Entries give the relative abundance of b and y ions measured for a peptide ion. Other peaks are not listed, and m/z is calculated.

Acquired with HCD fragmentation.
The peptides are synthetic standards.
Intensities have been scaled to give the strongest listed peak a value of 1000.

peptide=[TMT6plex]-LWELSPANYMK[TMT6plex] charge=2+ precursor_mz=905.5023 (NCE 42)
[343.254,1000] (b1)
[376.276,730] (y1)
[507.316,220] (y2)
[529.334,330] (b2)
[658.376,880] (b3)
[670.380,220] (y3)
[771.460,320] (b4)
[784.422,190] (y4)
[858.492,170] (b5)
[952.512,320] (y6)
[1039.544,170] (y7)
[1152.628,60] (y8)

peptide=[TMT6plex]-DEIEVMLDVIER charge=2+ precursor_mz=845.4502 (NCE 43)
[175.119,900] (y1)
[304.162,100] (y2)
[345.197,530] (b1)
[417.246,120] (y3)
[474.240,680] (b2)
[516.314,790] (y4)
[587.324,300] (b3)
[631.341,60] (y5)
[716.366,1000] (b4)
[744.425,50] (y6)
[815.435,590] (b5)
[875.466,90] (y7)
[946.475,300] (b6)
[974.534,150] (y8)
[1059.559,40] (b7)
[1103.577,100] (y9)
[1174.586,340] (b8)
[1216.661,80] (y10)
[1345.703,130] (y11)
[1515.781,30] (b11)

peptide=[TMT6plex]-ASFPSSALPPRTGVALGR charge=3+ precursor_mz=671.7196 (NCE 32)
[175.119,800] (y1)
[301.207,567] (b1)
[388.239,417] (b2)
[463.780,67] (y9²⁺)
[512.307,983] (y10²⁺)
[535.308,750] (b3)
[568.849,83] (y11²⁺)
[647.883,117] (y13²⁺)
[673.399,400] (y7)
[691.399,150] (y14²⁺)
[719.393,133] (b5)
[739.926,983] (y15²⁺)
[799.449,167] (b14²⁺)
[806.425,233] (b6)
[813.460,300] (y16²⁺)
[834.967,417] (b15²⁺)
[856.976,633] (y17²⁺)
[877.462,1000] (b7)
[891.509,283] (b16²⁺)
[920.020,517] (b17²⁺)
[990.546,533] (b8)
[1023.606,100] (y10)

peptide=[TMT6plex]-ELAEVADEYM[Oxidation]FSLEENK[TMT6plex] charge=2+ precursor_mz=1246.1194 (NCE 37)
[359.213,630] (b1)
[376.276,300] (y1)
[472.297,450] (b2)
[490.319,330] (y2)
[543.334,470] (b3)
[619.361,280] (y3)
[672.377,1000] (b4)
[748.404,220] (y4)
[771.445,440] (b5)
[842.482,230] (b6)
[861.488,130] (y5)
[948.520,170] (y6)
[957.509,440] (b7)
[1086.552,210] (b8)
[1095.588,140] (y7)
[1242.624,10] (y8)
[1249.615,90] (b9)
[1405.687,10] (y9)

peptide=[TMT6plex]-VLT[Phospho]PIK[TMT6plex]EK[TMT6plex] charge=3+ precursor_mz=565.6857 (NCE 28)
[329.239,30] (b1)
[376.276,30] (y1)
[431.792,40] (y3²⁺)
[442.323,20] (b2)
[505.318,20] (y2)
[536.860,1000] (y5²⁺)
[595.869,20] (b6²⁺)
[623.337,20] (b3)
[660.391,20] (b7²⁺)
[683.909,10] (y7²⁺)

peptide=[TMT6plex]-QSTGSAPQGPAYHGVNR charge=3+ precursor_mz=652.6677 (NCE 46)
[175.119,410] (y1)
[289.162,80] (y2)
[291.659,150] (y5²⁺)
[358.229,370] (b1)
[388.230,60] (y3)
[445.252,730] (y4)
[457.236,50] (y8²⁺)
[546.308,230] (b3)
[582.311,370] (y5)
[603.330,510] (b4)
[690.362,1000] (b5)
[745.374,200] (y6)
[761.399,530] (b6)
[816.411,120] (y7)
[913.464,220] (y8)
[970.485,280] (y9)
[1043.532,40] (b9)
[1098.544,40] (y10)

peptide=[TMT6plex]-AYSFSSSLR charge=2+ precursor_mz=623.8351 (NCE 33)
[175.119,1000] (y1)
[288.203,130] (y2)
[301.207,580] (b1)
[375.235,50] (y3)
[464.271,260] (b2)
[549.299,80] (y5)
[551.303,260] (b3)
[696.367,120] (y6)
[698.371,280] (b4)
[783.400,250] (y7)
[785.403,230] (b5)
[872.435,230] (b6)
[946.463,420] (y8)
[959.467,390] (b7)
[1072.551,190] (b8)

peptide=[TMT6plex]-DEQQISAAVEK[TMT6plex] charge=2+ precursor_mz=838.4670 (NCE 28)
[345.197,560] (b1)
[376.276,1000] (y1)
[474.240,540] (b2)
[505.318,570] (y2)
[602.298,450] (b3)
[604.387,360] (y3)
[675.424,370] (y4)
[730.357,670] (b4)
[746.461,280] (y5)
[833.493,820] (y6)
[843.441,560] (b5)
[930.473,220] (b6)
[946.577,260] (y7)
[1001.510,180] (b7)
[1072.547,200] (b8)
[1074.636,140] (y8)
[1171.616,180] (b9)
[1202.694,110] (y9)
[1300.658,170] (b10)
[1331.737,80] (y10)

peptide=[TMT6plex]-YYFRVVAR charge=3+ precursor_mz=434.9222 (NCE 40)
[175.119,1000] (y1)
[246.156,210] (y2)
[345.224,390] (y3)
[374.235,70] (y6²⁺)
[393.234,790] (b1)
[430.237,440] (b4²⁺)
[444.293,500] (y4)
[455.767,140] (y7²⁺)
[479.771,70] (b5²⁺)
[529.305,110] (b6²⁺)
[556.297,630] (b2)
[703.365,180] (b3)

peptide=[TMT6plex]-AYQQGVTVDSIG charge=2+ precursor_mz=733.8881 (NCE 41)
[189.123,40] (y2)
[301.207,180] (b1)
[464.271,340] (b2)
[592.329,570] (b3)
[720.388,420] (b4)
[777.409,1000] (b5)
[876.478,340] (b6)
[977.525,190] (b7)
[1076.594,30] (b8)
[1191.621,70] (b9)

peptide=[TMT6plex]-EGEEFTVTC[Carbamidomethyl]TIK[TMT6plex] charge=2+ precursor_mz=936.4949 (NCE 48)
[359.213,650] (b1)
[376.276,640] (y1)
[416.234,400] (b2)
[489.360,150] (y2)
[545.277,870] (b3)
[590.407,110] (y3)
[674.319,1000] (b4)
[750.438,80] (y4)
[821.388,440] (b5)
[851.486,90] (y5)
[922.436,310] (b6)
[1021.504,50] (b7)
[1122.552,40] (b8)